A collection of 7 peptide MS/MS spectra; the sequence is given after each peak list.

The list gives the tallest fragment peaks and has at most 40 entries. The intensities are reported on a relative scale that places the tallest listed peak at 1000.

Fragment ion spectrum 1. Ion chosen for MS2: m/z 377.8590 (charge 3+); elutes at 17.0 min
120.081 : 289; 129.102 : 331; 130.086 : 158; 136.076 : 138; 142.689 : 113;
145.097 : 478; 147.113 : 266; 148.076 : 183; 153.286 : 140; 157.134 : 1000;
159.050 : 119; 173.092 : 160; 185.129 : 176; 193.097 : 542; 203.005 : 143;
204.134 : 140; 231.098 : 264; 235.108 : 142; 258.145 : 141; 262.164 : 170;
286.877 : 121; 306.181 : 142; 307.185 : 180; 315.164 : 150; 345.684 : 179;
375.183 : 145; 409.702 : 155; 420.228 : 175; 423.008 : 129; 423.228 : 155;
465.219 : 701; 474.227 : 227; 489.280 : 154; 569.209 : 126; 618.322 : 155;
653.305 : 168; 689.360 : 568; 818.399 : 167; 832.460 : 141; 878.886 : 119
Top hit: AIEEAEREGK [confident]
Error: -1.4 ppm | Protein's organism: Trichoplusia ni
Annotation: {"157.134": "a2", "465.219": "y8-H2O 2+", "689.360": "y6", "129.102": "y1-H2O", "147.113": "y1", "474.227": "y8 2+", "185.129": "b2", "818.399": "y7", "130.086": "y1-NH3", "409.702": "y7 2+", "618.322": "y5", "489.280": "y4", "315.164": "y3-H2O", "204.134": "y2"}

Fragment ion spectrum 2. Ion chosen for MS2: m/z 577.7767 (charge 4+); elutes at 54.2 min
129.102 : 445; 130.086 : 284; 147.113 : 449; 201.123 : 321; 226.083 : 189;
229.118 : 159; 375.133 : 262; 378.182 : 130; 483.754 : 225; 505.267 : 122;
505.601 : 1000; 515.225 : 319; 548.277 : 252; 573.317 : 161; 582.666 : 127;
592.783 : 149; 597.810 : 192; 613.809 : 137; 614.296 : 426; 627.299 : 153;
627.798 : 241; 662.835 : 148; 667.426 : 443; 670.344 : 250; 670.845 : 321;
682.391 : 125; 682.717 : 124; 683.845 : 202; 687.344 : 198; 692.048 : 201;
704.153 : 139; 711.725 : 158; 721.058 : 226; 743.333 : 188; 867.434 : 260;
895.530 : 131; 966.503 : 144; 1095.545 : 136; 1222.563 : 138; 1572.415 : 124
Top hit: HTEFVENQEVEVYARSNEK [probable]
Error: +0.4 ppm | Protein's organism: Trichoplusia ni
Annotation: {"147.113": "y1", "129.102": "y1-H2O", "614.296": "b5", "515.225": "b4", "130.086": "y1-NH3", "867.434": "y7", "548.277": "y9 2+", "483.754": "y8 2+", "687.344": "y6-NH3", "597.810": "y10 2+", "743.333": "b6", "966.503": "y8", "1095.545": "y9"}

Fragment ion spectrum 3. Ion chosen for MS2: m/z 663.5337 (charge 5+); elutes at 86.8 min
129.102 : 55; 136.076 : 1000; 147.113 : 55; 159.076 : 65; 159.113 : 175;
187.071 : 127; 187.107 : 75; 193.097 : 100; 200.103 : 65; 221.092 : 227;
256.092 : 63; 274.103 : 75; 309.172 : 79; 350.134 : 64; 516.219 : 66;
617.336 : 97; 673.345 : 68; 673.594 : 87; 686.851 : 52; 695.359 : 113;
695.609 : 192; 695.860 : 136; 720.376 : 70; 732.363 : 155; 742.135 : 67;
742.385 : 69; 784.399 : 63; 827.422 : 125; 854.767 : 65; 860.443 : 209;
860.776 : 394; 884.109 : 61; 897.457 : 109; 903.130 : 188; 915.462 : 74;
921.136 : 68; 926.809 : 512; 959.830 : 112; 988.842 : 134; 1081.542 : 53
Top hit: YGESVAQVEELINRHRDLEETIDAQRDK [probable]
Error: -0.4 ppm | Protein's organism: Trichoplusia ni
Annotation: {"136.076": "imm Y", "926.809": "y23 3+", "860.776": "y21 3+ M+1", "221.092": "b2", "860.443": "y21 3+", "903.130": "y22 3+", "159.113": "int SV-CO", "732.363": "y6", "988.842": "y25 3+", "187.071": "int GE", "827.422": "y20 3+", "959.830": "y24 3+", "193.097": "a2", "617.336": "y5", "309.172": "y5 2+", "187.107": "int SV", "274.103": "int GES", "159.076": "int GE-CO", "200.103": "int AQ", "350.134": "b3", "784.399": "y19 3+", "256.092": "int GES-H2O", "129.102": "y1-H2O", "147.113": "y1"}

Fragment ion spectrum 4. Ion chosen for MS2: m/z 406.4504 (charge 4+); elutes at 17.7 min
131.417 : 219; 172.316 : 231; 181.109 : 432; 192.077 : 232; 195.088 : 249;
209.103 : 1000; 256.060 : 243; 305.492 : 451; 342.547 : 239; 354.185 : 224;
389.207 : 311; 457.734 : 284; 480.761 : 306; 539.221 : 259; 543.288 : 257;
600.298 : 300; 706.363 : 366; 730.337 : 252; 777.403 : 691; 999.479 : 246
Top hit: AHSQDLGHAGSC(cam)VRK [probable]
Error: -1.1 ppm | Protein's organism: Trichoplusia ni
Annotation: {"209.103": "b2", "777.403": "y7", "305.492": "y8 3+", "181.109": "a2", "706.363": "y6", "389.207": "y7 2+", "600.298": "y11 2+", "457.734": "y8 2+", "539.221": "b5", "730.337": "b14-NH3 2+", "195.088": "int GH"}

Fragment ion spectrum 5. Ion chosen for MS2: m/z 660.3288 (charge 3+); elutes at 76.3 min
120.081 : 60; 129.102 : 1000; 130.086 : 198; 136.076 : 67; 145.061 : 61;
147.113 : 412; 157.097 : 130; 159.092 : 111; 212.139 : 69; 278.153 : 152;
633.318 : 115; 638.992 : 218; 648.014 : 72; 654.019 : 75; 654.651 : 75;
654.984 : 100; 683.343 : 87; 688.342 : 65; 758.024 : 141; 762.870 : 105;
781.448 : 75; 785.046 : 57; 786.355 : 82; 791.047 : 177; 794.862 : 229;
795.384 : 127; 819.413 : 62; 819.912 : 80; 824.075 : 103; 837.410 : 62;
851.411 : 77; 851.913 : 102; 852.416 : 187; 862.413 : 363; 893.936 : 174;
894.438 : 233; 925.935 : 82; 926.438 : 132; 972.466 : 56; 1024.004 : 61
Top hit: KM(ox)DAEAIAQREAEELMK [probable]
Error: +7.4 ppm | Protein's organism: Trichoplusia ni
Annotation: {"129.102": "y1-H2O", "147.113": "y1", "894.438": "y16-CH4SO 2+ M+1", "794.862": "b14 2+", "638.992": "parent-CH4SO 3+", "130.086": "y1-NH3", "852.416": "y15 2+", "893.936": "y16-CH4SO 2+", "278.153": "y2", "926.438": "y16 2+ M+1", "851.913": "b15 2+ M+1", "654.984": "parent-NH3 3+ M+1", "925.935": "y16 2+", "786.355": "b14-NH3 2+", "851.411": "b15 2+", "654.651": "parent-NH3 3+", "212.139": "b2-CH4SO"}

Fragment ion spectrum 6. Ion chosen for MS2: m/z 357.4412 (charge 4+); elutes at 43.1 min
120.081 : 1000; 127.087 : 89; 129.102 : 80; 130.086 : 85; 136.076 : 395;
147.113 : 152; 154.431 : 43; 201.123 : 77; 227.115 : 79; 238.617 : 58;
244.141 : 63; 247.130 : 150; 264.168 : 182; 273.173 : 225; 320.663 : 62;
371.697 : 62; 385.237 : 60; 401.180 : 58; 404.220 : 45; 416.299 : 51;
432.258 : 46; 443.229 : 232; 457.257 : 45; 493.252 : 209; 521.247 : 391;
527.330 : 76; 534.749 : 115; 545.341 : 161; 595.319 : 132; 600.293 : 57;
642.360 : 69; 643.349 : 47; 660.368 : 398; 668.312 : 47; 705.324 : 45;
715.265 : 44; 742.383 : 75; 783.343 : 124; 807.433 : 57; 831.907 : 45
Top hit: VSRNYFDERIK [confident]
Error: -0.5 ppm | Protein's organism: Trichoplusia ni
Annotation: {"120.081": "imm F", "660.368": "y5", "136.076": "imm Y", "521.247": "int SRNY", "443.229": "y10 3+", "273.173": "y4 2+", "264.168": "y4-H2O 2+", "545.341": "y4", "147.113": "y1", "130.086": "y1-NH3", "129.102": "y1-H2O", "527.330": "y4-H2O", "642.360": "y5-H2O", "244.141": "int SR", "401.180": "int DER", "807.433": "y6", "416.299": "y3", "643.349": "y5-NH3", "457.257": "b4", "404.220": "y6 2+"}

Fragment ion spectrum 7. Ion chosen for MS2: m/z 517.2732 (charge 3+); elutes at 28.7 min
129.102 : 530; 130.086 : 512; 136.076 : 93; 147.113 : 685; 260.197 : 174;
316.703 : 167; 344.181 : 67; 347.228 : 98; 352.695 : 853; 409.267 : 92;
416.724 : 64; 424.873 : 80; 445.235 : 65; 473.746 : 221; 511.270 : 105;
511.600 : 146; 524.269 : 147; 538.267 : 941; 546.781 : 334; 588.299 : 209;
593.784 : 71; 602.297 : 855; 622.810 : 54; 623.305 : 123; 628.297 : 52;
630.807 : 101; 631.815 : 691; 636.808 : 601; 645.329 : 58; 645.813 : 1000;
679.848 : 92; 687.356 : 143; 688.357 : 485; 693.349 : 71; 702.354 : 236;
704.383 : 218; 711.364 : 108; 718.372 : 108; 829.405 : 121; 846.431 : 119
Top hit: RRIYDQGGEQSLK [confident]
Error: -2.0 ppm | Protein's organism: Trichoplusia ni
Annotation: {"645.813": "b11 2+", "538.267": "b9 2+", "602.297": "b10 2+", "352.695": "b5 2+", "147.113": "y1", "636.808": "b11-H2O 2+", "129.102": "y1-H2O", "130.086": "y1-NH3", "688.357": "y12-H2O 2+", "702.354": "b12 2+", "473.746": "b8 2+", "704.383": "b5", "260.197": "y2", "511.600": "parent-NH3 3+", "687.356": "b5-NH3", "829.405": "y8-NH3", "846.431": "y8", "718.372": "y7", "511.270": "parent-H2O 3+", "347.228": "y3", "136.076": "imm Y", "409.267": "b3-NH3", "693.349": "b12-H2O 2+", "593.784": "b10-NH3 2+", "344.181": "b5-NH3 2+", "445.235": "b7 2+", "416.724": "b6 2+"}

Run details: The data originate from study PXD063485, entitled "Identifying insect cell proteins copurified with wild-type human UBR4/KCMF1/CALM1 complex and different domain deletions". The biological material was derived from Trichoplusia ni. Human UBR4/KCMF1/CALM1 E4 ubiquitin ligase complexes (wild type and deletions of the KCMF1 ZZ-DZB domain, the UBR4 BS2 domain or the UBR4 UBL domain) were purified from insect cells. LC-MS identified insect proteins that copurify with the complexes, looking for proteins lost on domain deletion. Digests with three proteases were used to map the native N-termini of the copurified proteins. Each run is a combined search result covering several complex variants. Experimental condition: strain: High Five cells; material: purified recombinant human UBR4/KCMF1/CALM1 complex with copurified insect proteins; extract: HisTrap affinity and size-exclusion purification. Proteins were digested with trypsin. Fragmentation by HCD; spectra measured on Orbitrap Exploris 480.